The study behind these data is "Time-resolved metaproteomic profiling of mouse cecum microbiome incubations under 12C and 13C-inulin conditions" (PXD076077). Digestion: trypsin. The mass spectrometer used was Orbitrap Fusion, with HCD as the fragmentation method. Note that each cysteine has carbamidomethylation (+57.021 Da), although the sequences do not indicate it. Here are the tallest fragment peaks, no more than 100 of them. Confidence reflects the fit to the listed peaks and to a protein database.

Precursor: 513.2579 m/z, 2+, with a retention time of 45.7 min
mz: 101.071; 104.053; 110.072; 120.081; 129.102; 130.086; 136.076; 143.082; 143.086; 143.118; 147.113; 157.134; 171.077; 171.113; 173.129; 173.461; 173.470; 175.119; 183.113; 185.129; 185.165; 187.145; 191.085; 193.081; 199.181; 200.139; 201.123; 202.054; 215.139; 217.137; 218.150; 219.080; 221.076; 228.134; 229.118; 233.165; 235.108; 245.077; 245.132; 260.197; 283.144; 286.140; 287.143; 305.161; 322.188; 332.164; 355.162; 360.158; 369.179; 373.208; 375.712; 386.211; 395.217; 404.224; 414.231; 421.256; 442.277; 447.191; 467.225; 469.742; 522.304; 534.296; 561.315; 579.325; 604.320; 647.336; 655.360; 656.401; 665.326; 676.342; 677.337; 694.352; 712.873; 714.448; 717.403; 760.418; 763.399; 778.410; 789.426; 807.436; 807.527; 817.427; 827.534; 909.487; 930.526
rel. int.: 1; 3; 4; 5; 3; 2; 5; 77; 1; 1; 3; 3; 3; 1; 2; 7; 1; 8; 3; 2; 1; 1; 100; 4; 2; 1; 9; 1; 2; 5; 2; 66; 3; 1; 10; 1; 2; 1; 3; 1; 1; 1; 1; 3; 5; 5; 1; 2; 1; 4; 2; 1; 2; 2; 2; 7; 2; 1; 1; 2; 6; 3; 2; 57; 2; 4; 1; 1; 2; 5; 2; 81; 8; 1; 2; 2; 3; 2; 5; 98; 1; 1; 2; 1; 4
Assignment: AM[Oxidation]LDGTVFR, probability 0.90
Modifications: oxidation on M2 | Formula: C44H72N12O14S | Mass error: +0.1 ppm | Matched intensity: 70% | Precursor neutral mass: 1024.501 Da
Annotation:
imm(M) 104.053
imm(F) 120.081
internal TV-CO 173.129
y1+ 175.119
internal TV-H2O 183.113
a2+ 191.085
internal TV 201.123
b2+ 219.080
internal LD 229.118
internal LDG 286.140
y2-NH3+ 305.161
y2+ 322.188
b3+ 332.164
y7-H2O++ 395.217
y7++ 404.224
y3+ 421.256
b4+ 447.191
y4+ 522.304
y5-H2O+ 561.315
y5+ 579.325
y6-H2O+ 676.342
y6+ 694.352
y7-H2O+ 789.426
y7+ 807.436